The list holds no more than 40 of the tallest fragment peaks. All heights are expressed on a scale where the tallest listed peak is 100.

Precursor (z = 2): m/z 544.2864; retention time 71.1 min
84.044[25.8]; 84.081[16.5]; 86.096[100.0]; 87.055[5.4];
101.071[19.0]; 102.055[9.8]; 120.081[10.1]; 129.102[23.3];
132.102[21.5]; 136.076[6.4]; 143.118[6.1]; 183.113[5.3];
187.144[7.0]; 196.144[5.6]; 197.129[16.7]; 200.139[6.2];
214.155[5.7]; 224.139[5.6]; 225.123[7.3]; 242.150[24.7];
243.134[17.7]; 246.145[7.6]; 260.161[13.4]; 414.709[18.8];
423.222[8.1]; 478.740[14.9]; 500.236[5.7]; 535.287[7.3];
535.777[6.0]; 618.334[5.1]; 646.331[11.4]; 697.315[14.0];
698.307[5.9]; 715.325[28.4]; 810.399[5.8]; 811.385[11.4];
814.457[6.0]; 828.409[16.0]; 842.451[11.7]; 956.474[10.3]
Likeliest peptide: QLEETNLQL [99%]
Precursor error: +2.3 ppm
Explained intensity: 64%
Cleavages seen: 5 of 8
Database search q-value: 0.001
Species: Homo sapiens
Observed mass: 1086.558 Da
Peak labels: immonium E-H2O (84.044), immonium L/I (86.096), immonium N (87.055), a1 (101.071), immonium E (102.055), y1 (132.102), a2 (214.155), b2-H2O (224.139), b2-NH3 (225.123), b2 (242.150), y2-NH3 (243.134), y2 (260.161), b4 (500.236), p-NH3++ (535.777), b6-H2O (697.315), b6 (715.325), b7-H2O (810.399), b7-NH3 (811.385), b7 (828.409), b8 (956.474)

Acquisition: Source species: Homo sapiens. Conditions of this sample: run type: fraction series; strain: SK-N-MC expressing HLA-A*02:01; material: cells; health: Ewing sarcoma; treatment: interferon gamma; dose: 100 IU/mL; time: 24 h; extract: HLA class I peptides (bb7.2 immunoprecipitation); fraction: 9. A protease was not used on the sample before the peptides were measured. Precursors were fragmented using HCD; instrument: Orbitrap Fusion.